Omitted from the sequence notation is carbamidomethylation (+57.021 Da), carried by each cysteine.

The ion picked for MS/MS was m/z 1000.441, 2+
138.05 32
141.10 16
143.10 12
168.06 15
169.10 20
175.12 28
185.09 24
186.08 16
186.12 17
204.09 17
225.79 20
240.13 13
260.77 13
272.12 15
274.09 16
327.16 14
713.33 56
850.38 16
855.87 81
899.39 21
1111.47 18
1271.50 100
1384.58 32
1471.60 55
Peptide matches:
* TTSPAASICTCHNNFYR (99%)
Mods: only the fixed ones
Chemical formula: C83H126N26O28S2
Monoisotopic mass: 1998.8676 Da
Observed mass: 1998.867 Da
Order not fixed by the main ion series: P4-A6, T10-C11, N13-Y16
Peak identities: y(1) = 175.12, y(5) = 713.33, y(6) = 850.38, y(8) = 1111.47, y(9) = 1271.50, y(10) = 1384.58, y(11) = 1471.60, y(14)^2 = 855.87, y(15)^2 = 899.39, b(2)-H2O = 185.09, b(3)-H2O = 272.12, internal PA-CO = 141.10, internal PA = 169.10, internal PAA = 240.13, internal SPAA = 327.16

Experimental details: The material is from Homo sapiens. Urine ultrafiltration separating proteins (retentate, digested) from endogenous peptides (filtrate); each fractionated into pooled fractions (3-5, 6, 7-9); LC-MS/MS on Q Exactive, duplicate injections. Sample details: material: urine; clinical group: healthy; extract: protein fraction (ultrafiltration retentate, digested); fraction: fraction 6; method: LC-MS/MS, Q Exactive. Peptide fragmentation: HCD.